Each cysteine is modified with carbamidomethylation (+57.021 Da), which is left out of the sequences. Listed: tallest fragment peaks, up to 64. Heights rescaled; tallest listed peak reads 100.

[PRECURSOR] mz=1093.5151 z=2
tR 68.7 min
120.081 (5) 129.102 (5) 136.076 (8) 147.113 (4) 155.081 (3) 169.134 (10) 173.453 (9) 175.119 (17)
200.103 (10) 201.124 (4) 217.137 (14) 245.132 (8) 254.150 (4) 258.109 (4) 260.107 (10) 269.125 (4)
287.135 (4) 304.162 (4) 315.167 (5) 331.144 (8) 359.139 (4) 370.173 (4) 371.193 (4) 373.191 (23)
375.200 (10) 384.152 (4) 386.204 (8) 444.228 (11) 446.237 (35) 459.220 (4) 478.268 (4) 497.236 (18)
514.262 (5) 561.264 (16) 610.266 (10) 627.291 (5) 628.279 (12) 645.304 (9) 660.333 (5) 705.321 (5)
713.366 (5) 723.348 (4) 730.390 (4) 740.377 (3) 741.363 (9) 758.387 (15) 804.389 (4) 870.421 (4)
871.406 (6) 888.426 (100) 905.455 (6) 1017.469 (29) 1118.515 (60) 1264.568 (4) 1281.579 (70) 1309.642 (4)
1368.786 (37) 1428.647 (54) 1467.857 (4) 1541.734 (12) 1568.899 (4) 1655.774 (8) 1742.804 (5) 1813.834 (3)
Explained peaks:
175.119: y1
304.162: y2
375.200: y3
446.237: y4
561.264: y5
660.333: y6
888.426: y8
1017.469: y9
1118.515: y10
1281.579: y11
1428.647: y12
1541.734: y13
1655.774: y14
1742.804: y15
1813.834: y16
245.132: b2
373.191: b3
444.228: b4
645.304: b6
758.387: b7
905.455: b8
287.135: y2-NH3
870.421: y8-H2O
871.406: y8-NH3
627.291: b6-H2O
628.279: b6-NH3
740.377: b7-H2O
741.363: b7-NH3
217.137: a2
730.390: a7
200.103: int QA
258.109: int DAA
260.107: int MQ
315.167: int SNL
331.144: int MQA
386.204: int ASNL
120.081: immonium F
136.076: immonium Y
Call: LMQASNLFYTEPMVDAAER
Est. probability: 99%
PTMs: none
Precursor mass error: -1.2 ppm
Intensity explained: 78%
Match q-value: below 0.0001
Neutral mass: 2185.016 Da
Residues the ladder does not order: L1-M2, P12-M13

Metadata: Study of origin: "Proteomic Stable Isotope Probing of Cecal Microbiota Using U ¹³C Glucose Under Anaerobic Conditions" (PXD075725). Proteins extracted from anaerobic cultures, FASP trypsin digestion (30 kDa filters), desalted; 1 µg peptides on XSelect CSH C18 nanoLC, 90 min gradient, Orbitrap Fusion DDA, HCD MS2 at 30,000 resolution, 5 m/z isolation window. Experimental condition: organism: mouse cecal microbiota; treatment: 100% U-13C glucose labelling; medium: deoxygenated M9 medium with 0.3 g/L sodium thioglycolate; setting: anaerobic incubation. The digest was prepared with trypsin. Fragmentation by HCD; spectra measured on Orbitrap Fusion Lumos.